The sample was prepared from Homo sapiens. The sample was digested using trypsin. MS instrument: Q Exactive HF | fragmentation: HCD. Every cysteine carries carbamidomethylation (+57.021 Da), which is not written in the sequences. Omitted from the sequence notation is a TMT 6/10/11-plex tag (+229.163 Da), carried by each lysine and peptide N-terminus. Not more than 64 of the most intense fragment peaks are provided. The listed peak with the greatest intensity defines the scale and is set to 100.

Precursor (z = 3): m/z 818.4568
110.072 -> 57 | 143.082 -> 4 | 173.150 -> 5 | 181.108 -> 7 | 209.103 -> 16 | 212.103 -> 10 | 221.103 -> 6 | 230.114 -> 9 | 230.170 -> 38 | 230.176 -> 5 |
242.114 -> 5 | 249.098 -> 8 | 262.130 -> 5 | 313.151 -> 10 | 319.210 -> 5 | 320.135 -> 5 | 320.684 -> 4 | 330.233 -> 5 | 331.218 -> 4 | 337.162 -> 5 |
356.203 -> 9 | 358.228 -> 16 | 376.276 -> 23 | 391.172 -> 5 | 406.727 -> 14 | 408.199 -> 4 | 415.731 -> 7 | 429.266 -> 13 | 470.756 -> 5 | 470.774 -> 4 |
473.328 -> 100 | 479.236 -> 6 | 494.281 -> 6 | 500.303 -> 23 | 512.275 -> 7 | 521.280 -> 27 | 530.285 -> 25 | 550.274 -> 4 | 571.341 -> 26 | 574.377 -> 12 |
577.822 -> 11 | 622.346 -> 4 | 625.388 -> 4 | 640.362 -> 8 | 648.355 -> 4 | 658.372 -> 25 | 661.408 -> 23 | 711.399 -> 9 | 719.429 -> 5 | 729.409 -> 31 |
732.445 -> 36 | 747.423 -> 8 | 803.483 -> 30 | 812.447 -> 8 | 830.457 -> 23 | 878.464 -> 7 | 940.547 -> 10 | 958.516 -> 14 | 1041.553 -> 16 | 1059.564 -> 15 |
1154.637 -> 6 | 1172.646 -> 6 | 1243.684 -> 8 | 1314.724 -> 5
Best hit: QAAASATQTIAAAQHAASTPK, probability 0.99
Mods: only the fixed ones
Molecular formula: C99[13C]8H179N29[15N]2O34
Calculated mass: 2452.3440 Da
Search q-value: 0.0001
Taxon: Homo sapiens
Precursor neutral mass: 2452.349 Da
Residues the ladder does not order: A13-Q14
Labelled peaks:
* 110.072 = Imm-H
* 143.082 = AA internal
* 181.108 = HA-CO internal
* 209.103 = HA internal
* 212.103 = TQ-H2O internal
* 230.114 = TQ internal
* 230.170 = whole tag
* 330.233 = a1
* 337.162 = AQH internal
* 358.228 = b1
* 376.276 = y1
* 408.199 = AAQH internal
* 429.266 = b2
* 470.774 = y7 2+
* 473.328 = y2
* 500.303 = b3
* 571.341 = b4
* 574.377 = y3
* 640.362 = b5-H2O
* 658.372 = b5
* 661.408 = y4
* 711.399 = b6-H2O
* 729.409 = b6
* 732.445 = y5
* 803.483 = y6
* 812.447 = y14 2+
* 830.457 = b7
* 940.547 = y7
* 958.516 = b8
* 1041.553 = b9-H2O
* 1059.564 = b9
* 1154.637 = b10-H2O
* 1172.646 = b10
* 1243.684 = b11
* 1314.724 = b12